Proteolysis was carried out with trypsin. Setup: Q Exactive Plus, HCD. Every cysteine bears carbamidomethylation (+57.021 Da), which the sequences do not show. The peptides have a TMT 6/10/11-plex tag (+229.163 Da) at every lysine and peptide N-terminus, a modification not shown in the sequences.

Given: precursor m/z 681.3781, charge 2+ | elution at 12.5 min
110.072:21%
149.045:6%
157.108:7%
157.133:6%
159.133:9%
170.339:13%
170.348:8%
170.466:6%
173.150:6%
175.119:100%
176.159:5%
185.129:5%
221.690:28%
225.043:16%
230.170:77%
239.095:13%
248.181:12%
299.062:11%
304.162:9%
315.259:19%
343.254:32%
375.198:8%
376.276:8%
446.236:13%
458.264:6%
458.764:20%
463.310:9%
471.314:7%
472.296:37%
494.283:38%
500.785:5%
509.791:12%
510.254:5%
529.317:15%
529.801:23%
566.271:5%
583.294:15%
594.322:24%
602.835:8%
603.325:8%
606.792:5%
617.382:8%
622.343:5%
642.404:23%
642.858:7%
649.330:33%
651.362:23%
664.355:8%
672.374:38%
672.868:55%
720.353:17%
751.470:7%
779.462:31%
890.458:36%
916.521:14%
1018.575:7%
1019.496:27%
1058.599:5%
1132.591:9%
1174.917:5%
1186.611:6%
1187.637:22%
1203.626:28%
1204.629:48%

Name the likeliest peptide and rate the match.
LEGLHHAAER
ID confidence: very strong

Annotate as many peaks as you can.
175.119 = y1+ | 304.162 = y2+ | 375.198 = y3+ | 446.236 = y4+ | 583.294 = y5+ | 720.353 = y6+ | 890.458 = y8+ | 1019.496 = y9+ | 510.254 = y9++ | 343.254 = b1+ | 472.296 = b2+ | 529.317 = b3+ | 642.404 = b4+ | 779.462 = b5+ | 916.521 = b6+ | 458.764 = b6++ | 494.283 = b7++ | 1058.599 = b8+ | 529.801 = b8++ | 1187.637 = b9+ | 594.322 = b9++ | 157.108 = y1-H2O+ | 566.271 = y5-NH3+ | 315.259 = a1+ | 751.470 = a5+ | 672.374 = parent-H2O++ | 672.868 = parent-NH3++ | 110.072 = H immonium | 230.170 = whole tag

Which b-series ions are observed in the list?
b1, b2, b3, b4, b5, b6, b7, b8 and b9.

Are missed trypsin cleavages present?
No, none.